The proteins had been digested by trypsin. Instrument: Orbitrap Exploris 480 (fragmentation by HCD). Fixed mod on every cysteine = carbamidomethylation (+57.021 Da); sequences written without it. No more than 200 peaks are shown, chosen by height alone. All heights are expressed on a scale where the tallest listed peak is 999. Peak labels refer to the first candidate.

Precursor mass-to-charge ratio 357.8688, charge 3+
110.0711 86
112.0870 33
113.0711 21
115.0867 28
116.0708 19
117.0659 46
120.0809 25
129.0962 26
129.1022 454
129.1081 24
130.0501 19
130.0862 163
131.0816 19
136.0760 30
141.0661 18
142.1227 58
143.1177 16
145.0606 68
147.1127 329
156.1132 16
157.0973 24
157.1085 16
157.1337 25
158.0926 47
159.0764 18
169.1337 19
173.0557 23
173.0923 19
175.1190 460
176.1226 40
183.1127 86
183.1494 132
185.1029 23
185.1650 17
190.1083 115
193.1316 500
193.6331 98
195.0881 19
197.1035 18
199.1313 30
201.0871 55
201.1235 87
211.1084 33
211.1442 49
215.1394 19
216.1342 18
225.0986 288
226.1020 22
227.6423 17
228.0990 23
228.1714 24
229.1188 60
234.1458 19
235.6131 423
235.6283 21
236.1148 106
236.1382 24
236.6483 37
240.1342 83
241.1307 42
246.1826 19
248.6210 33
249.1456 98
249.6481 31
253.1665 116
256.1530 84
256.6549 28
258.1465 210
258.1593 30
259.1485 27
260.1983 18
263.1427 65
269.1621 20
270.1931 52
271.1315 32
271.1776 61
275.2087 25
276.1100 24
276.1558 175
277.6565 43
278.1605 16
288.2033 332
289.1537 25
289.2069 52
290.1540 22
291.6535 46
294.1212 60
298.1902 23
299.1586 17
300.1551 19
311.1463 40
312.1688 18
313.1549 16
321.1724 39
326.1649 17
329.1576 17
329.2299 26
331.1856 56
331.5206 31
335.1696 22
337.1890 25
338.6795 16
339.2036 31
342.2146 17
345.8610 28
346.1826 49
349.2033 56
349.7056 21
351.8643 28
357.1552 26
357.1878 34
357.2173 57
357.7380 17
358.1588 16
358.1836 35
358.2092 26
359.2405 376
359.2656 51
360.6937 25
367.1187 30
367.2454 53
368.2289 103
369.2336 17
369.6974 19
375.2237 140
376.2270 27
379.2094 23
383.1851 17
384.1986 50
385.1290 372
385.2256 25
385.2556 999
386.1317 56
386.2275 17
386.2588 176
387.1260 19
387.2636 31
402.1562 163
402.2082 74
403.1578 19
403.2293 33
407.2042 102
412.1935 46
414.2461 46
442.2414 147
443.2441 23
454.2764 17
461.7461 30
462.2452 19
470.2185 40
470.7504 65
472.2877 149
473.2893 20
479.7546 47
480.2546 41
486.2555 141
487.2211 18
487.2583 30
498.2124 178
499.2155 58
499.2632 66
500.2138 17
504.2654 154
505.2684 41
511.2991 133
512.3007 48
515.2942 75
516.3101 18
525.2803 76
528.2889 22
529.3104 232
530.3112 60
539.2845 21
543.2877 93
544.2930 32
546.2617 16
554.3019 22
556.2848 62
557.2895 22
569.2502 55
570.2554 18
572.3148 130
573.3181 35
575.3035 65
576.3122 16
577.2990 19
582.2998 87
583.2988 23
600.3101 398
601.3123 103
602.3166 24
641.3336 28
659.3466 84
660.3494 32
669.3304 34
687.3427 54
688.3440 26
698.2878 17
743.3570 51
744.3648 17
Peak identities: 112.0870: imm(R-17); 117.0659: int(GS-28); 131.0816: int(GT-28); 141.0661: int(GT-18); 145.0606: int(GS); 157.1085: y1-18; 158.0926: y1-17; 159.0764: int(GT); 173.0557: int(DG); 175.1190: y1; 176.1226: y1 M+1; 183.1494: int(PI-28); 193.1316: y3(2+); 193.6331: y3(2+) M+1; 211.1442: int(PI); 227.6423: y4-18(2+); 236.6483: y4(2+); 253.1665: b2-17; 256.1530: y5-18(2+); 256.6549: y5-18(2+) M+1; 263.1427: b5-18(2+); 270.1931: b2; 271.1776: y2-17; 288.2033: y2; 289.2069: y2 M+1; 291.6535: b6-18(2+); 329.1576: int(RDG); 335.1696: b7-18(2+); 351.8643: prec-18(3+); 367.2454: y3-18; 368.2289: y3-17; 369.2336: y3-17 M+1; 385.2556: y3; 386.2588: y3 M+1; 387.2636: y3 M+2; 414.2461: a4; 442.2414: b4; 443.2441: b4 M+1; 454.2764: y4-18; 470.7504: y9-18(2+); 472.2877: y4; 473.2893: y4 M+1; 479.7546: y9(2+); 480.2546: y9(2+) M+1; 511.2991: y5-18; 512.3007: y5-18 M+1; 515.2942: a5; 525.2803: b5-18; 529.3104: y5; 530.3112: y5 M+1; 543.2877: b5; 544.2930: b5 M+1; 572.3148: a6; 573.3181: a6 M+1; 582.2998: b6-18; 583.2988: b6-18 M+1; 600.3101: b6; 601.3123: b6 M+1; 602.3166: b6 M+2; 659.3466: a7; 660.3494: a7 M+1; 669.3304: b7-18; 687.3427: b7; 688.3440: b7 M+1
Top hit: IRDGTGSPIR 0.99
Modified residues: none; Calculated monoisotopic mass: 1070.5833 Da; Error: +1.2 ppm; Matched intensity: 45%; Backbone bonds with an ion: 8 of 9; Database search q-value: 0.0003